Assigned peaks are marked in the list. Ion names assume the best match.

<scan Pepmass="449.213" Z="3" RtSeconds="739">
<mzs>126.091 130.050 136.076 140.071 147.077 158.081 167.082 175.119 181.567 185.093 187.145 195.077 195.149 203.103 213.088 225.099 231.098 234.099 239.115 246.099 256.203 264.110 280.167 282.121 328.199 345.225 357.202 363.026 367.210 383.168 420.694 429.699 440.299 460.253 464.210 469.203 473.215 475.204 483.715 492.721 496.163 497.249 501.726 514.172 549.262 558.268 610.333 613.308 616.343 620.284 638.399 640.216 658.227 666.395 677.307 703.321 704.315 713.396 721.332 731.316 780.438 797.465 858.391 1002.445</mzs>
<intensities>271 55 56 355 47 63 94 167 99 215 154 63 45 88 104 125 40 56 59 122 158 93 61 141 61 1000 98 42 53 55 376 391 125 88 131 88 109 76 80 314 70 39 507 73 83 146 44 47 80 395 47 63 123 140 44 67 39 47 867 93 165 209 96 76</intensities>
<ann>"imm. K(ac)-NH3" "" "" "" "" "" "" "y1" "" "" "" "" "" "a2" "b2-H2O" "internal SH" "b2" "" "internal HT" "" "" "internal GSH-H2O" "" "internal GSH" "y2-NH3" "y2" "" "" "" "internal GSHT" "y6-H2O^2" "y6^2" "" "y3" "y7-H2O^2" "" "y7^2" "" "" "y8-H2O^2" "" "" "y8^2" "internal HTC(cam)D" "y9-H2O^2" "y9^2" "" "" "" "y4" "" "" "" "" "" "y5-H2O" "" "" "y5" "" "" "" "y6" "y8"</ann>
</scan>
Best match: ETLGSHTC(cam)DK(ac)R (high, 99%)
Monoisotopic mass: 1344.6092 Da
Cleavages seen: 9 of 10
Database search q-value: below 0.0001
Protein: Probable phosphoglycerate mutase PMU1 (PMU1, P36069)
Residues: 170-180
Protein's organism: Saccharomyces cerevisiae
Observed mass: 1344.617 Da
Residues the ladder does not order: E1-T2

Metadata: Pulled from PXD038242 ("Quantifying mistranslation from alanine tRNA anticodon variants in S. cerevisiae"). The specimen is from Saccharomyces cerevisiae. Sample details: material: cells; medium: medium lacking leucine and uracil. Cleavage enzyme: trypsin. MS instrument: Orbitrap Eclipse | fragmentation: HCD.